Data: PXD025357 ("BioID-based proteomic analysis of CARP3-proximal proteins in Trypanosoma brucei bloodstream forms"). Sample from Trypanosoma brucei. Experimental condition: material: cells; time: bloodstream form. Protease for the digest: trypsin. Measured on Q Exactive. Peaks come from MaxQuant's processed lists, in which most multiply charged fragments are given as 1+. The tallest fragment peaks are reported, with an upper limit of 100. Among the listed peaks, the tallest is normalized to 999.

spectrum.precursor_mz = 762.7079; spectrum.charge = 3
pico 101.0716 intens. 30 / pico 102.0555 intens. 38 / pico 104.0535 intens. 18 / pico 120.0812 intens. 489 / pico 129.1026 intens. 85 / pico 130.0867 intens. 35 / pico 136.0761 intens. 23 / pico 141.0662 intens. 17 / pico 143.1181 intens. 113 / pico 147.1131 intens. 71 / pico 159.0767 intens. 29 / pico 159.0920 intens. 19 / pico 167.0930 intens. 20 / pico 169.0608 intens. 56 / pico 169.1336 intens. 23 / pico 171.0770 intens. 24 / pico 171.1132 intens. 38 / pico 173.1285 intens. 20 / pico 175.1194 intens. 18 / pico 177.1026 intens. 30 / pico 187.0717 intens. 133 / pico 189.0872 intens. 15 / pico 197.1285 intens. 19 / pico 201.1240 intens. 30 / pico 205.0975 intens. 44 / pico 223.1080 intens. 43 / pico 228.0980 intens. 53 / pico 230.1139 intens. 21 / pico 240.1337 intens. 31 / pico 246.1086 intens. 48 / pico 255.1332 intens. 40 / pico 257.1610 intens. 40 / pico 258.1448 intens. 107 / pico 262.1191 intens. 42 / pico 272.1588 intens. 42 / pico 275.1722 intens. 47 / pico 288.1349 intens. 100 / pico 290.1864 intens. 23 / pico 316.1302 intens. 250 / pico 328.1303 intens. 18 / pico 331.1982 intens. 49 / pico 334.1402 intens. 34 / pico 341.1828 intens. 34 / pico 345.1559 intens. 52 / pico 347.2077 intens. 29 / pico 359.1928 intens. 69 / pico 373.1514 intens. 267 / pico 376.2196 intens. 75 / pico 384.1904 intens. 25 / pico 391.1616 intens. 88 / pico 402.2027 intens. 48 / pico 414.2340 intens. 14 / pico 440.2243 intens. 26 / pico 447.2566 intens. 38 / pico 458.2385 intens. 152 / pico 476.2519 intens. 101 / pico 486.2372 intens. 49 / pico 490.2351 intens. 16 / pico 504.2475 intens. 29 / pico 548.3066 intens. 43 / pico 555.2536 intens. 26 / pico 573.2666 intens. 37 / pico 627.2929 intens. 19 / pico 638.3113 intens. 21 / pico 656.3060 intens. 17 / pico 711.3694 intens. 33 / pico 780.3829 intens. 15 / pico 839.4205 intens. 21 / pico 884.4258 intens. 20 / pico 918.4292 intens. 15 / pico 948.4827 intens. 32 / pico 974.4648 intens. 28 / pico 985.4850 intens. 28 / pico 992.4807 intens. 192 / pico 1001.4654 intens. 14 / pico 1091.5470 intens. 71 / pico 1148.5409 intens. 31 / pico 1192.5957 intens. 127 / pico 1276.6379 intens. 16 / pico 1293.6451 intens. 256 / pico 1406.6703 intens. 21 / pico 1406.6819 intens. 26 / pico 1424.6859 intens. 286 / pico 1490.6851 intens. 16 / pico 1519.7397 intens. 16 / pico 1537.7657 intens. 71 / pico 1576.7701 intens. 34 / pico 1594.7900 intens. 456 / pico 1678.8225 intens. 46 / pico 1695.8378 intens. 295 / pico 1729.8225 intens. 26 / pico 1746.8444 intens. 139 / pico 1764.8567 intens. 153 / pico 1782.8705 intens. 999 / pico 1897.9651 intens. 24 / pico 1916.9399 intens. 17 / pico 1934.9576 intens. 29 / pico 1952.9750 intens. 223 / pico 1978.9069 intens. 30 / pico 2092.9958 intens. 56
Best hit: EGFGISTGLMTTVH(cam)SYTATQK (75%)
Neutral mass: 2285.102 Da
Peak annotations: 1782.8705 [y16+], 120.0812 [imm(F)], 1594.7900 [y14+], 1695.8378 [y15+], 1424.6859 [y12+], 373.1514 [b4-H2O+], 1293.6451 [y11+], 316.1302 [b3-H2O+], 1952.9750 [y18+], 992.4807 [y8+], 1764.8567 [y16-H2O+], 187.0717 [b2+], 1192.5957 [y10+], 143.1181 [internal GI-CO], 258.1448 [y2-NH3+], 476.2519 [a5+], 391.1616 [b4+], 129.1026 [y1-H2O+], 376.2196 [y3+], 147.1131 [y1+], 1091.5470 [y9+], 1537.7657 [y13+], 359.1928 [y3-NH3+], 169.0608 [b2-H2O+], 228.0980 [internal STG-H2O], 486.2372 [b5-H2O+], 246.1086 [internal STG], 275.1722 [y2+], 1678.8225 [y15-NH3+], 205.0975 [internal GF], 548.3066 [y5+], 262.1191 [internal GFG], 272.1588 [internal TGL], 257.1610 [y2-H2O+], 171.1132 [internal GI], 447.2566 [y4+], 102.0555 [a1+], 573.2666 [b6-H2O+], 130.0867 [y1-NH3+], 1576.7701 [y14-H2O+], 334.1402 [b3+], 711.3694 [y6+], 948.4827 [y17++], 101.0716 [imm(Q)], 201.1240 [internal IS], 177.1026 [internal GF-CO], 1934.9576 [y18-H2O+], 504.2475 [b5+], 159.0767 [a2+], 974.4648 [y8-H2O+], 171.0770 [internal ST-H2O], 136.0761 [imm(Y)], 839.4205 [y15-H2O++], 1406.6703 [y12-H2O+], 230.1139 [internal TQ], 173.1285 [internal IS-CO], 104.0535 [imm(M)], 780.3829 [y7-H2O+], 189.0872 [internal ST]